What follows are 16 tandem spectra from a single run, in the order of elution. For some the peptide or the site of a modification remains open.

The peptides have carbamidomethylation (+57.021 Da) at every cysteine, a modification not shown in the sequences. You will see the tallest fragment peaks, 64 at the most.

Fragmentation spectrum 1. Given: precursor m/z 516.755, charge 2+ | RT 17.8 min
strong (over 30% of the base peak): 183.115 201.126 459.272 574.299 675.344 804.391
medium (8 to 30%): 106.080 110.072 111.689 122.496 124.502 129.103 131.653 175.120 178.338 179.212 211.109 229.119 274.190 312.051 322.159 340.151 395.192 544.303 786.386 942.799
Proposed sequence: EVETN(deam)GQVR (almost certain, 99%)
Labelled peaks: 175.120 (y1), 201.126 (a2), 211.109 (b2-H2O), 229.119 (b2), 274.190 (y2), 340.151 (b3-H2O), 459.272 (y4), 574.299 (y5), 675.344 (y6), 786.386 (y7-H2O), 804.391 (y7)

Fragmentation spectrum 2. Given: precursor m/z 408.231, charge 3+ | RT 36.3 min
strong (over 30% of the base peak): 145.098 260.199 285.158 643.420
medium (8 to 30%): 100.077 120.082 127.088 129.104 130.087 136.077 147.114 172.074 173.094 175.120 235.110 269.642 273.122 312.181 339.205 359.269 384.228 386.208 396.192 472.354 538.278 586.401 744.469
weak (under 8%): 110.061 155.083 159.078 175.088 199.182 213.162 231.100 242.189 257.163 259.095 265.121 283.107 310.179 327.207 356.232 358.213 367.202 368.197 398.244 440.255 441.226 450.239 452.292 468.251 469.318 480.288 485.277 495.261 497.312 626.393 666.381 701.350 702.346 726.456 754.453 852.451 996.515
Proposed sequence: IIGSGEN(deam)KLYK (more likely than not, 70%); none of these (less likely, 30%)
Labelled peaks: 129.104 (y1-H2O), 130.087 (y1-NH3), 136.077 (Imm-Y), 147.114 (y1), 199.182 (a2), 310.179 (y2), 666.381 (y5), 852.451 (y7), 996.515 (y9)

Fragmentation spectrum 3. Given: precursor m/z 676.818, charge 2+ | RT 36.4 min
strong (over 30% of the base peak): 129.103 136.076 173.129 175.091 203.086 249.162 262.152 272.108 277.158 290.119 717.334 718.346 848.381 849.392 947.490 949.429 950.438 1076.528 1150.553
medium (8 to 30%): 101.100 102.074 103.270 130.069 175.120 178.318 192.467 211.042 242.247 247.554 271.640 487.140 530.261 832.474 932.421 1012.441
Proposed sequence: MASITMTSHNMK selected as M+1 (highly likely, 90%)
Labelled peaks: 129.103 (y1-H2O), 175.091 (a2), 203.086 (b2), 272.108 (b3-H2O), 290.119 (b3), 717.334 (y6), 848.381 (y7), 849.392 (y7 M+1), 949.429 (y8), 950.438 (y8 M+1)

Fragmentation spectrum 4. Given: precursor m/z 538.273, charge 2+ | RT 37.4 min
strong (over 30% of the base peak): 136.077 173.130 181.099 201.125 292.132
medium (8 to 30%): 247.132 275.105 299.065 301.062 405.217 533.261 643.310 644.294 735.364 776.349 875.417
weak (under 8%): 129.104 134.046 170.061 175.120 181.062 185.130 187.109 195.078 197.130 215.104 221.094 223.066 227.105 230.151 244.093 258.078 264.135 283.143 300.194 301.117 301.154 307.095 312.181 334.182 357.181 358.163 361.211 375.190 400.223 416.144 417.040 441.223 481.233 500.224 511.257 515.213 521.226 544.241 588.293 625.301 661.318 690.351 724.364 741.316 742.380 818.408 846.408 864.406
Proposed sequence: SLVDQGDKVD (almost certain, 99%)
Labelled peaks: 134.046 (y1), 173.130 (a2), 201.125 (b2), 215.104 (y2-H2O), 300.194 (b3), 301.117 (int. DQG), 301.154 (int. GDK), 361.211 (y3), 400.223 (int. GDKV), 416.144 (int. DQGD), 533.261 (y5), 643.310 (y6-H2O), 644.294 (y6-NH3), 661.318 (y6), 776.349 (y7), 875.417 (y8)

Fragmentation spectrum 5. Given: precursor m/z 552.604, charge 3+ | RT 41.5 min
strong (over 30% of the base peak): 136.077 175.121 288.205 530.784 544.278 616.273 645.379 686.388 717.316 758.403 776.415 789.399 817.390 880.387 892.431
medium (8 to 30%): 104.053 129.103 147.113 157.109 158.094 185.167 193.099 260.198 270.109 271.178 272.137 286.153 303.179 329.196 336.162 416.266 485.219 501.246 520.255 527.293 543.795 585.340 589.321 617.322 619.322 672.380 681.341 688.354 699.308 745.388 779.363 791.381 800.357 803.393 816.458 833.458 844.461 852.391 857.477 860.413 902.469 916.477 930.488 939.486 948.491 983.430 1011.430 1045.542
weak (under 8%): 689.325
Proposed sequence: SRQQ(deam)DTYMTQLQR (about even, 55%); SRQ(deam)QDTYMTQLQR (about even, 45%)
Labelled peaks, assuming the first: 104.053 (Imm-M), 136.077 (Imm-Y), 157.109 (y1-H2O), 158.094 (y1-NH3), 175.121 (y1), 286.153 (y2-NH3), 303.179 (y2), 416.266 (y3), 501.246 (b4), 527.293 (y4-NH3), 616.273 (b5), 645.379 (y5), 689.325 (a6), 699.308 (b6-H2O), 717.316 (b6), 758.403 (y6-H2O), 776.415 (y6), 852.391 (a7), 880.387 (b7), 939.486 (y7), 983.430 (a8), 1011.430 (b8)

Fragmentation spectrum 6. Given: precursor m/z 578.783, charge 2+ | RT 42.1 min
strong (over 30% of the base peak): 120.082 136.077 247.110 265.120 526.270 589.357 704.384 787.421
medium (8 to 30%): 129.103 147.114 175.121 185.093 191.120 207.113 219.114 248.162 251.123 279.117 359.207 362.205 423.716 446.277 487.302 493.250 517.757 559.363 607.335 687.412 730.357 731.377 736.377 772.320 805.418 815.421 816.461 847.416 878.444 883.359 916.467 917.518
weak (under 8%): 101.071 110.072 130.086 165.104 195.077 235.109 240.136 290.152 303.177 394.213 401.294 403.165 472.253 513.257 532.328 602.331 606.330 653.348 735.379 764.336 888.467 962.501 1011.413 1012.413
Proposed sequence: MFFEN(deam)KPSR (highly likely, 95%)
Labelled peaks: 120.082 (Imm-F), 175.121 (y1), 251.123 (a2), 279.117 (b2), 359.207 (y3), 487.302 (y4), 513.257 (y8^2+), 602.331 (y5), 731.377 (y6), 878.444 (y7)

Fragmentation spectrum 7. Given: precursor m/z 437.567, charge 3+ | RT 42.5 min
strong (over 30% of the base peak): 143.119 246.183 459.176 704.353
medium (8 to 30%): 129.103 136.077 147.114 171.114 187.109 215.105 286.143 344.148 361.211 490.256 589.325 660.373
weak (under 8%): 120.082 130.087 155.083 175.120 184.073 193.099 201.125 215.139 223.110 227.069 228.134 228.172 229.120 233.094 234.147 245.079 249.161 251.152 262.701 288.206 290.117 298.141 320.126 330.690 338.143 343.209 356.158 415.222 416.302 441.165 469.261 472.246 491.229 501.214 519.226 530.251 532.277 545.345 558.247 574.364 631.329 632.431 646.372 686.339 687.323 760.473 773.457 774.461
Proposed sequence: QASSYIDEIRK selected as M+1 (highly likely, 85%); none of these (less likely, 15%)
Labelled peaks: 129.103 (y1-H2O), 130.087 (y1-NH3), 136.077 (Imm-Y), 147.114 (y1), 330.690 (y5^2+), 356.158 (b4-H2O), 416.302 (y3), 519.226 (b5-H2O), 545.345 (y4), 660.373 (y5), 773.457 (y6), 774.461 (y6 M+1)

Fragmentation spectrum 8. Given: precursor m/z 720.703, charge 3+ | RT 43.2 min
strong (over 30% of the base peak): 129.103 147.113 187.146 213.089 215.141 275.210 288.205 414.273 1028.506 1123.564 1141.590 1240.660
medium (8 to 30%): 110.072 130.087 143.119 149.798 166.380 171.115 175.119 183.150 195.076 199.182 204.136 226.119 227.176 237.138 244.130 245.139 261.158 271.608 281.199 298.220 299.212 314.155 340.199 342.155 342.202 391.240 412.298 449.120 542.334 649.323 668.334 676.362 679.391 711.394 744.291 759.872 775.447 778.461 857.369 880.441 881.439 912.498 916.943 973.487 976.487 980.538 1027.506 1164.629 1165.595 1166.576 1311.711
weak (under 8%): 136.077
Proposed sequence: TIIGEGAHN(deam)QGTSDVHGAPLGK (about even, 50%); TIIGEGAHNQ(deam)GTSDVHGAPLGK (less likely, 35%); none of these (less likely, 15%)
Labelled peaks, assuming the first: 110.072 (Imm-H), 129.103 (y1-H2O), 130.087 (y1-NH3), 147.113 (y1), 187.146 (a2), 204.136 (y2), 215.141 (b2), 226.119 (int. GAP), 299.212 (y3-H2O), 340.199 (y7^2+), 414.273 (y4), 542.334 (y6), 649.323 (y20^3+), 679.391 (y7), 759.872 (y15^2+), 778.461 (y8), 916.943 (y19^2+), 973.487 (y20^2+)

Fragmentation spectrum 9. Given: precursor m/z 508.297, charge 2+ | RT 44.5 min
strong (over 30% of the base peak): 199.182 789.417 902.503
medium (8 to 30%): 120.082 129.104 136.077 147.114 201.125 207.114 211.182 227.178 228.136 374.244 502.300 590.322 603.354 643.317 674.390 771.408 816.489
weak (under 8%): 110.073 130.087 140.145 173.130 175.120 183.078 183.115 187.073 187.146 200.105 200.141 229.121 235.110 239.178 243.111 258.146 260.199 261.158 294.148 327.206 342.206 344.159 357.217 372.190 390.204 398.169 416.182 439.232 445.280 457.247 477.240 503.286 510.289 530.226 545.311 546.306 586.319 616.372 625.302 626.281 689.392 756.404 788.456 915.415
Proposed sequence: LNVVISQ(deam)NK (highly likely, 95%)
Labelled peaks: 129.104 (y1-H2O), 130.087 (y1-NH3), 147.114 (y1), 200.141 (a2), 228.136 (b2), 261.158 (y2), 327.206 (b3), 372.190 (y3-H2O), 390.204 (y3), 477.240 (y4), 590.322 (y5), 689.392 (y6), 788.456 (y7), 902.503 (y8)

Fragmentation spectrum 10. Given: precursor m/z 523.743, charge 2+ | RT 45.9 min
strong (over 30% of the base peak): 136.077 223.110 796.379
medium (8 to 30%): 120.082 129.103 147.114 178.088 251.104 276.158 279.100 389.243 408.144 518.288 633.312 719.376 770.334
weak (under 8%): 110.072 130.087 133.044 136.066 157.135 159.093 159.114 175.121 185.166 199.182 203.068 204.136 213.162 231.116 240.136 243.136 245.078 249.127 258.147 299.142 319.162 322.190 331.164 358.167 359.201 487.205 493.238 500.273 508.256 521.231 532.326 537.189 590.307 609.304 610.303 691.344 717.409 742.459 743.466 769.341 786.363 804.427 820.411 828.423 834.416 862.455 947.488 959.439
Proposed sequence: SYYDELQ(deam)K (almost certain, 99%)
Labelled peaks: 129.103 (y1-H2O), 130.087 (y1-NH3), 136.077 (Imm-Y), 147.114 (y1), 223.110 (a2), 243.136 (int. EL), 245.078 (int. DE), 251.104 (b2), 258.147 (y2-H2O), 276.158 (y2), 279.100 (int. YD), 389.243 (y3), 408.144 (int. YDE), 487.205 (int. DELQ(deam)), 500.273 (y4-H2O), 518.288 (y4), 521.231 (int. YDEL), 633.312 (y5), 796.379 (y6), 959.439 (y7)

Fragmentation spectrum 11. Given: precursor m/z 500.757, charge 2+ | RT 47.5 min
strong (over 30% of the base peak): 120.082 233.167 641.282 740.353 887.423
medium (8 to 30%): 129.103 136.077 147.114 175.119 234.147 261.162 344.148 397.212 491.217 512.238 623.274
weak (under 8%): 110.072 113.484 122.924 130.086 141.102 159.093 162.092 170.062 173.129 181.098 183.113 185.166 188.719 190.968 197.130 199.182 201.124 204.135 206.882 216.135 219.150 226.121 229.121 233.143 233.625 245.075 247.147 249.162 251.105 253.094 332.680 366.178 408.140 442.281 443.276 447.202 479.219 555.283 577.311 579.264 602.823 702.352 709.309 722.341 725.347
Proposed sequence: IFVEDYSK (almost certain, 99%)
Labelled peaks: 120.082 (Imm-F), 129.103 (y1-H2O), 130.086 (y1-NH3), 136.077 (Imm-Y), 147.114 (y1), 201.124 (int. VE-CO), 216.135 (y2-H2O), 219.150 (int. FV-CO), 229.121 (int. VE), 233.167 (a2), 234.147 (y2), 247.147 (int. FV), 251.105 (int. YS), 261.162 (b2), 344.148 (int. VED), 397.212 (y3), 491.217 (int. FVED), 512.238 (y4), 623.274 (y5-H2O), 641.282 (y5), 722.341 (y6-H2O), 740.353 (y6), 887.423 (y7)

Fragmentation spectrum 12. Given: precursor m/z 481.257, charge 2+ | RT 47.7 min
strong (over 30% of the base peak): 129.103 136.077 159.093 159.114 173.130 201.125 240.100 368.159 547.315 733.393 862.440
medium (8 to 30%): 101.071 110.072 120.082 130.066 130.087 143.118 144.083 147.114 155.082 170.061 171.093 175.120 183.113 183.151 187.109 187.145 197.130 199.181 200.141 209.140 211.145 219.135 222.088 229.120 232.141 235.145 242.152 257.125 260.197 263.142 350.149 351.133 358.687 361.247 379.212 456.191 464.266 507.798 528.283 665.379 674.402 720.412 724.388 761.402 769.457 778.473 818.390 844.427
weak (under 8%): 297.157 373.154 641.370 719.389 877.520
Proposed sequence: VEWGQ(deam)TIK (almost certain, 98%)
Labelled peaks: 129.103 (y1-H2O), 130.087 (y1-NH3), 147.114 (y1), 159.093 (Imm-W), 201.125 (a2), 229.120 (b2), 260.197 (y2), 358.687 (y6-NH3^2+), 361.247 (y3), 373.154 (int. EWG), 547.315 (y5), 733.393 (y6), 844.427 (y7-H2O), 862.440 (y7)

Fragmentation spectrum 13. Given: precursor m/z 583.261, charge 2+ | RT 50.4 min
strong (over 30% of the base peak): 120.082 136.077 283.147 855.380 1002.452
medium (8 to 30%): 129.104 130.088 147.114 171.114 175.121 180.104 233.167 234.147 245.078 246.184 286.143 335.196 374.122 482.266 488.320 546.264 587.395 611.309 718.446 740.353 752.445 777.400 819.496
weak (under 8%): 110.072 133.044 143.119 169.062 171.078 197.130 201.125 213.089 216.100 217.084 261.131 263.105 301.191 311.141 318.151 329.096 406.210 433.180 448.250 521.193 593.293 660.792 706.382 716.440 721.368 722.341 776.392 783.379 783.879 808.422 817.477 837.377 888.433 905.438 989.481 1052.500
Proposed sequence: YFDEEFTSK (almost certain, 99%)
Labelled peaks: 120.082 (Imm-F), 129.104 (y1-H2O), 130.088 (y1-NH3), 136.077 (Imm-Y), 147.114 (y1), 217.084 (int. DE-CO), 234.147 (y2), 245.078 (int. DE), 263.105 (int. FD), 283.147 (a2), 311.141 (b2), 335.196 (y3), 374.122 (int. DEE), 482.266 (y4), 521.193 (int. FDEE), 593.293 (y5-H2O), 611.309 (y5), 722.341 (y6-H2O), 740.353 (y6), 837.377 (y7-H2O), 855.380 (y7), 1002.452 (y8)

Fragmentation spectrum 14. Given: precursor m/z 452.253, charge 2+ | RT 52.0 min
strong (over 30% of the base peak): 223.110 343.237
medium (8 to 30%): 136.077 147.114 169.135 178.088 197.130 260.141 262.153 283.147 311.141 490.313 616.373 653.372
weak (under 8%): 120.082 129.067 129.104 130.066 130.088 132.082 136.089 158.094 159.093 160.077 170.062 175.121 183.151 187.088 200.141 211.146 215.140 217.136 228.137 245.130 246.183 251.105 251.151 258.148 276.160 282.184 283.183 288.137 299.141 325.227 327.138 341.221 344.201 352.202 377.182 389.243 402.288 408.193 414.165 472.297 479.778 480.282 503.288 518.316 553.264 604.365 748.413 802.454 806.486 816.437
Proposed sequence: TWINIQ(deam)K (highly likely, 90%)
Labelled peaks: 129.104 (y1-H2O), 130.088 (y1-NH3), 147.114 (y1), 159.093 (Imm-W), 258.148 (y2-H2O), 260.141 (a2), 276.160 (y2), 288.137 (b2), 389.243 (y3), 503.288 (y4), 616.373 (y5), 802.454 (y6)

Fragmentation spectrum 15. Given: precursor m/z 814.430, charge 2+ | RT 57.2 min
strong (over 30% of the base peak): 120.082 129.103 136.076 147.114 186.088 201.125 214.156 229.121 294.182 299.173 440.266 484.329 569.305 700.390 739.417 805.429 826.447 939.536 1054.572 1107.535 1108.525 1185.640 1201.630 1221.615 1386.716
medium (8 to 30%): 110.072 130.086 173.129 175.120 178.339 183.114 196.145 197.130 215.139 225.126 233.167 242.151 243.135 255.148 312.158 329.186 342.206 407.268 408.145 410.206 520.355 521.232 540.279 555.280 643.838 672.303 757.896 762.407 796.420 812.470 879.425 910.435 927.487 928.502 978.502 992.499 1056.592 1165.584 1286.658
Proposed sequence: QLGQFN(deam)LSGIEPAPR (almost certain, 99%)
Labelled peaks: 120.082 (Imm-F), 173.129 (int. LS-CO), 175.120 (y1), 183.114 (int. LS-H2O), 186.088 (int. GQ), 201.125 (int. LS), 214.156 (a2), 215.139 (int. IE-CO), 225.126 (b2-NH3), 229.121 (int. N(deam)L), 242.151 (b2), 243.135 (int. IE), 255.148 (y2-NH3), 299.173 (b3), 410.206 (b4-NH3), 440.266 (y4), 569.305 (y5), 672.303 (b6-NH3), 739.417 (y7), 805.429 (parent-H2O^2+), 826.447 (y8), 939.536 (y9), 1054.572 (y10), 1201.630 (y11), 1386.716 (y13)

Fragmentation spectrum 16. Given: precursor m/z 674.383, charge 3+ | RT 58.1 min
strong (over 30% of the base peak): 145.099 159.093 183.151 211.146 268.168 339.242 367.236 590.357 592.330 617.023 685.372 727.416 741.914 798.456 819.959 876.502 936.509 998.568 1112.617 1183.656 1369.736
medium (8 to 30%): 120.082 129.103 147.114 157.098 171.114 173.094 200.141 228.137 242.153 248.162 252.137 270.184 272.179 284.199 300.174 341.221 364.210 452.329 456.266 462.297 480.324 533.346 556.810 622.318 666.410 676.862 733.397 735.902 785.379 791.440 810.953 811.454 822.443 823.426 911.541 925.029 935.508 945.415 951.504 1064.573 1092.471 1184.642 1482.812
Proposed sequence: not identified

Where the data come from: Proteolysis was carried out with trypsin. Instrument: Orbitrap Fusion Lumos, HCD.